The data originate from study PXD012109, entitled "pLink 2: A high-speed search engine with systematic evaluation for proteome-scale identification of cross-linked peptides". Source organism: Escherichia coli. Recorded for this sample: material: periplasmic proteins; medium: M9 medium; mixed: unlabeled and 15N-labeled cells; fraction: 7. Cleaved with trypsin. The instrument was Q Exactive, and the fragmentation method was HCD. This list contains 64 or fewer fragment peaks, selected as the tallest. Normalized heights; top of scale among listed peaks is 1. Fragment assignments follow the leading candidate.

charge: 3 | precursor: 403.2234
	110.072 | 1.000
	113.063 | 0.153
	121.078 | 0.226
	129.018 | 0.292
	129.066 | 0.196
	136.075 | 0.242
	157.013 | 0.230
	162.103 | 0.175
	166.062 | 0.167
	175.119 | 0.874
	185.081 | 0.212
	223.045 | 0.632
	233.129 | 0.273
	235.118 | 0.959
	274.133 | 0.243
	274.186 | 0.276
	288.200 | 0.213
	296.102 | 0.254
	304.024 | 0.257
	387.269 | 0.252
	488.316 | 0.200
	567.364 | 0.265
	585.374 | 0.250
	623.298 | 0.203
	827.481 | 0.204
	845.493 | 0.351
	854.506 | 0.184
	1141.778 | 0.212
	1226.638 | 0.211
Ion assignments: 175.119 (y1) | 274.186 (y2) | 387.269 (y3) | 488.316 (y4) | 585.374 (y5) | 845.493 (y7) | 129.066 (b2) | 623.298 (b6) | 567.364 (y5-H2O) | 827.481 (y7-H2O) | 235.118 (int PH) | 110.072 (immonium H) | 136.075 (immonium Y)
Candidate: AGPHPYPTIVR, very high, 99%
Elemental formula: C56H86N16O14 | Backbone bonds with an ion: 7 of 10 | Protein match: Tryptophan synthase beta chain (trpB, Q8X7B6) | Position in protein: 192-202 | Precursor neutral mass: 1206.648 Da | Order not shown by the fragments: A1-G2, P3-H4, P5-Y6